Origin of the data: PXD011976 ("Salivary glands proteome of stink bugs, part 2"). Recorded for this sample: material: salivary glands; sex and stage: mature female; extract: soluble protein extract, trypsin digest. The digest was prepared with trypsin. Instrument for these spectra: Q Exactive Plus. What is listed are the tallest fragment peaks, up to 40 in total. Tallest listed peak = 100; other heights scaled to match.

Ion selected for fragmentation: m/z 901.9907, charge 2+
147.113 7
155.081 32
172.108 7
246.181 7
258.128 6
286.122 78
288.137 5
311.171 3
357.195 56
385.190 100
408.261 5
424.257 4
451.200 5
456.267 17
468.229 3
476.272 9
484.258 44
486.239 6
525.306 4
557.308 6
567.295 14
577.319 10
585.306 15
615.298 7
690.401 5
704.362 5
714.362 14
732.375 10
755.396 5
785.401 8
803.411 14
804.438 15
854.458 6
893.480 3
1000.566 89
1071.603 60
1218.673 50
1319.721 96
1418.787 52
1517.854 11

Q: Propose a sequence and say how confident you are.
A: PGMVVTFAPVNLTTEVK
Probability: 99%

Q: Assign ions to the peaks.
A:
* 147.113 = y(1)
* 246.181 = y(2)
* 476.272 = y(4)
* 577.319 = y(5)
* 690.401 = y(6)
* 804.438 = y(7)
* 1000.566 = y(9)
* 1071.603 = y(10)
* 1218.673 = y(11)
* 1319.721 = y(12)
* 1418.787 = y(13)
* 1517.854 = y(14)
* 155.081 = b(2)
* 286.122 = b(3)
* 385.190 = b(4)
* 484.258 = b(5)
* 585.306 = b(6)
* 732.375 = b(7)
* 803.411 = b(8)
* 567.295 = b(6)-H2O
* 714.362 = b(7)-H2O
* 785.401 = b(8)-H2O
* 258.128 = a(3)
* 357.195 = a(4)
* 557.308 = a(6)
* 893.480 = p-NH3++
* 288.137 = int GMV
* 311.171 = int PVN
* 424.257 = int PVNL
* 525.306 = int PVNLT